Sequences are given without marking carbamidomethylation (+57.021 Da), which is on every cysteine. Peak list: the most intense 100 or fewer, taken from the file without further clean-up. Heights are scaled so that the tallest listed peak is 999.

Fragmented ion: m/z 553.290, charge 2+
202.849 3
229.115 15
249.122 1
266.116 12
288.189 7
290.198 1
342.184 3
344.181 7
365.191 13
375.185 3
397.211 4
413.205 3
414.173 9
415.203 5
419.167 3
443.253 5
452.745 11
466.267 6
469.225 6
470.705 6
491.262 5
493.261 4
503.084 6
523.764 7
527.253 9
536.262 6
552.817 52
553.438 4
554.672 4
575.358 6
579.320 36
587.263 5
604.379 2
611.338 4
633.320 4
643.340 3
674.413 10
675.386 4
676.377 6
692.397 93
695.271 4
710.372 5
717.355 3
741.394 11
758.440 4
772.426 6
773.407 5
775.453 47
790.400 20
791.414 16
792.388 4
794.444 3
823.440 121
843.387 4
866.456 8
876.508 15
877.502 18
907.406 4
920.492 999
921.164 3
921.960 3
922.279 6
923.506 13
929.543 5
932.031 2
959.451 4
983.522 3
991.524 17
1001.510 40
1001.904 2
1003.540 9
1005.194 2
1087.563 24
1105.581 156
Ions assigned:
365.191 y3 +SMK
579.320 y4 +K(+86.04)
692.397 y5 +L
823.440 y6 +M
920.492 y7 +P
991.524 y8 +A
414.173 b4
741.394 b6 +LK(+86.04)
959.451 b8 +SM
266.116 b3-NH3
342.184 internal PML
First choice: NAPMLK(+86.04)SMK
Probability correct: 0.90
Also possible: none
Modifications: hydroxyisobutyrylation on K6
Chemical formula: C47H84N12O14S2
Calculated mass: 1104.5671 Da
Intensity explained: 67%
Bond coverage: 7 of 8
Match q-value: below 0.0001
From protein: Small nuclear ribonucleoprotein Sm D3 (Snrpd3, P62320)
Location: 79-87
Observed mass: 1104.565 Da
Residues whose order the peaks leave open: S7-M8

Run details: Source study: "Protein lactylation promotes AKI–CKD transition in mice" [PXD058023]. The origin of the sample is Mus musculus. Protease: trypsin. Mass spectrometer: timsTOF Pro. Multiply charged fragments may be listed at their singly charged m/z, since the data were charge-deconvoluted.